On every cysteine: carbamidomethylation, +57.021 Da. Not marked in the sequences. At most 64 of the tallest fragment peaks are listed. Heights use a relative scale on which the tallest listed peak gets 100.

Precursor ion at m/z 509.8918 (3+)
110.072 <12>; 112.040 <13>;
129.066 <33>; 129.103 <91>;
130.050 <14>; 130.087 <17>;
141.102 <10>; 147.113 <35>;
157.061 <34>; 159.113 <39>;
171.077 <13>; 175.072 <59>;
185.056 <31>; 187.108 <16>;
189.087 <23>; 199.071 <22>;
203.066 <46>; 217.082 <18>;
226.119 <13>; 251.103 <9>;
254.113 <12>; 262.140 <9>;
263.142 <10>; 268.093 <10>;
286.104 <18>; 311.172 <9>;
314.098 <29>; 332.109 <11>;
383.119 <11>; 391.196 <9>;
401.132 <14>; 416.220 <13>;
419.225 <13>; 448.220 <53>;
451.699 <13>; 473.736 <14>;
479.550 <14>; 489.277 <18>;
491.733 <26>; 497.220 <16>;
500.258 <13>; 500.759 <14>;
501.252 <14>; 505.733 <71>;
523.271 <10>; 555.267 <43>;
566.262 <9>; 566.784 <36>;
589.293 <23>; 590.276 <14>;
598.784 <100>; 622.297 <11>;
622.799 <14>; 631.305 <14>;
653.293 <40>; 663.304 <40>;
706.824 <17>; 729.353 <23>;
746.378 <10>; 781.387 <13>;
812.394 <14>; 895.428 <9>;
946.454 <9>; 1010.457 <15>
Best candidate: N[Deamidated]SESVDNKSM[Oxidation]GSQK
Confidence in the match: confident, 99%
Modifications: deamidation on N1 and oxidation on M10
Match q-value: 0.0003
From protein: 5'-3' exoribonuclease 1 (XRN1, P22147)
Peaks accounted for:
  129.103 y1-H2O+
  130.087 y1-NH3+
  147.113 y1+
  159.113 SV-CO internal
  175.072 a2+
  185.056 b2-H2O+
  187.108 SV internal
  189.087 SE-CO internal
  199.071 SE-H2O internal
  203.066 b2+
  217.082 SE internal
  314.098 b3-H2O+
  332.109 b3+
  391.196 y7++
  401.132 b4-H2O+
  416.220 y8-CH4SO++
  419.225 y4+
  448.220 y8++
  473.736 y9-CH4SO++
  497.220 y9-NH3++
  505.733 y9++
  523.271 y10-CH4SO++
  555.267 y10++
  566.262 y5+
  566.784 y11-CH4SO++
  589.293 y6-CH4SO+
  598.784 y11++
  631.305 y12-CH4SO++
  653.293 y6+
  663.304 y12++
  706.824 y13++
  781.387 y7+
  895.428 y8+
  946.454 y9-CH4SO+
  1010.457 y9+

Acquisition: The sample is from Saccharomyces cerevisiae. Digest: trypsin. Acquired on Q Exactive with HCD.